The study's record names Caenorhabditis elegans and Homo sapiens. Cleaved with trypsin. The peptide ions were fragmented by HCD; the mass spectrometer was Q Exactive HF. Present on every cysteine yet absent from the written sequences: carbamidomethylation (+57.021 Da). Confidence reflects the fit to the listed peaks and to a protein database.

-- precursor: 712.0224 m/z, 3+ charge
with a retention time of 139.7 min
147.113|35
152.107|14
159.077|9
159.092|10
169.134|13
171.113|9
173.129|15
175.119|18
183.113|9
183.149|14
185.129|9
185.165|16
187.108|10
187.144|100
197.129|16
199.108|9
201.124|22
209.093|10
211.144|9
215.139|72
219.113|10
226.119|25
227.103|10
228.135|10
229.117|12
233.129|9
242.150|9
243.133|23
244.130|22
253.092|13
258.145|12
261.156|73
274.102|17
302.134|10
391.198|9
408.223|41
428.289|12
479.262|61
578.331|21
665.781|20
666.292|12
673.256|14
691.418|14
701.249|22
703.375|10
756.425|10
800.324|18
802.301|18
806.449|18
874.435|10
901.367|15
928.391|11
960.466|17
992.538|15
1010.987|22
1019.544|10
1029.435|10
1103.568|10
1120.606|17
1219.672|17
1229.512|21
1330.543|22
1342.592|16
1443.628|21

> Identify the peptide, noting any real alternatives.
ITGDFEDHVQSVDIVAFNK
Reliability: very high, 99%

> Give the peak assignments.
y_1 147.113 | y_2 261.156 | y_3 408.223 | y_4 479.262 | y_5 578.331 | y_6 691.418 | y_7 806.449 | y_9 992.538 | y_10 1120.606 | y_11 1219.672 | y_15++ 874.435 | y_17++ 960.466 | y_18++ 1010.987 | b_2 215.139 | b_13 1443.628 | y_2-NH3 244.130 | y_3-NH3 391.198 | y_10-NH3 1103.568 | b_2-H2O 197.129 | a_2 187.144 | internal TG 159.077 | internal VA 171.113 | internal SV 187.108 | internal DI-CO 201.124 | internal AF 219.113 | internal VQ 228.135 | internal DI 229.117 | internal DH 253.092 | internal TGD 274.102 | internal SVD 302.134

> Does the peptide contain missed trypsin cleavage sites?
Missed cleavages: none.

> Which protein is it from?
Probable elongation factor 1-beta/1-delta 1 (eef-1B.1, P34460, Caenorhabditis elegans), residues 194 to 212 (shared; other genes: 1).

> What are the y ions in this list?
y1, y2, y3, y4, y5, y6, y7, y9, y10, y11, y15, y17 and y18.

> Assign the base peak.
m/z: 187.144 | Ion: a_2 | Description: the first 2 residues (IT), charge 1+, minus CO